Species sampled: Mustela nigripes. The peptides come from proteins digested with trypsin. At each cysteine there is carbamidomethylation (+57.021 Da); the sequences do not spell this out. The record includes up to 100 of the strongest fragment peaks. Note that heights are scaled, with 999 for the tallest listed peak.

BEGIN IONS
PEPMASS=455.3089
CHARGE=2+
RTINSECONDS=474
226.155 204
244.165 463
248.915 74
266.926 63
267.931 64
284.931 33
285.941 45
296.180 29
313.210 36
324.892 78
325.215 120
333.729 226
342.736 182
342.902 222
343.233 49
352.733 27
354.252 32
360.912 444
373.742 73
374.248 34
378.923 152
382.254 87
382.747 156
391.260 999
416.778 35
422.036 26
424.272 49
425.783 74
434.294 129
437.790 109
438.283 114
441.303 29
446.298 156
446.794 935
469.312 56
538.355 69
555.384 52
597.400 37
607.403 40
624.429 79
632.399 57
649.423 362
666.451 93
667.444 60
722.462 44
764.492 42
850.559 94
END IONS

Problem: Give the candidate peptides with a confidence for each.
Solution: RRKPKPK - probable

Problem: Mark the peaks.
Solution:
y_2 +PK	244.17
y_4 +PK	469.31
b_2 +RR	313.21
b_3 +K	441.30
b_4 +P	538.36
b_5 +K	666.45
b_5(2+)	333.73
b_6(2+) +P	382.25
y_2-H2O	226.16
y_3-H2O	354.25
b_2-NH3	296.18
b_3-NH3	424.27
b_5-NH3	649.42
b_5-NH3(2+)	325.22
b_6-NH3(2+)	373.74
precursor-H2O(2+)	446.30
precursor-NH3(2+)	446.79

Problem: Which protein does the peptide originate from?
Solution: Mucin-7 (MUC7, A0A8U0V1Y4, Mustela putorius), residues 78 to 84; number of other genes with the same peptide: 1.

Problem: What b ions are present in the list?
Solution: b2, b3, b4, b5 and b6.

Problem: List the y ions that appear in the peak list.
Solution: y2 and y4.

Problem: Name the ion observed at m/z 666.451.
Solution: For m/z 666.451, the assignment is b_5: the first 5 residues (RRKPK), charge 1+.